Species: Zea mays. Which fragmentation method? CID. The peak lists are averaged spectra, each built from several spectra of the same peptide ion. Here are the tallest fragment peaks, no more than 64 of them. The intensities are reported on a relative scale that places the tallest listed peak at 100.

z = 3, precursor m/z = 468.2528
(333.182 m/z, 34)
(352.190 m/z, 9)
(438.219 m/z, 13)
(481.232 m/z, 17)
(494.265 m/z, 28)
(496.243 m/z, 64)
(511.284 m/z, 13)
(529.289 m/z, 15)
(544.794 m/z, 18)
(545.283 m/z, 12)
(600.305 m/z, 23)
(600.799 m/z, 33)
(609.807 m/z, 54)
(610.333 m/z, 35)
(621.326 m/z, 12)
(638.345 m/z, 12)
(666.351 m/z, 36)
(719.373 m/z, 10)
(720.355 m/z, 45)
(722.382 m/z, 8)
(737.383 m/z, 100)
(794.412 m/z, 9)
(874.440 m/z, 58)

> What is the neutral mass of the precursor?
1401.737 Da, from (m/z − 1.00728) × 3.

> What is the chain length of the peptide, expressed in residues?
Its length is 12 residues.

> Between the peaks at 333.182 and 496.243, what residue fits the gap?
The residue matching the gap of 163.061 is tyrosine (Y), residue mass 163.063.

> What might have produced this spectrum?
GKETIHQLYGTR
Conf.: very high

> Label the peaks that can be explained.
333.182: y3 | 352.190: internal TIH | 481.232: internal ETIH | 494.265: y8(2+) | 496.243: y4 | 511.284: b5-18 | 529.289: b5 | 544.794: y9(2+) | 600.305: y10-18(2+) | 600.799: y10-17(2+) | 638.345: a6 | 666.351: b6 | 719.373: y6-18 | 720.355: y6-17 | 737.383: y6 | 794.412: b7 | 874.440: y7

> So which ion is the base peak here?
You are looking at y6 at m/z 737.383, which corresponds to the last 6 residues (QLYGTR), charge 1+.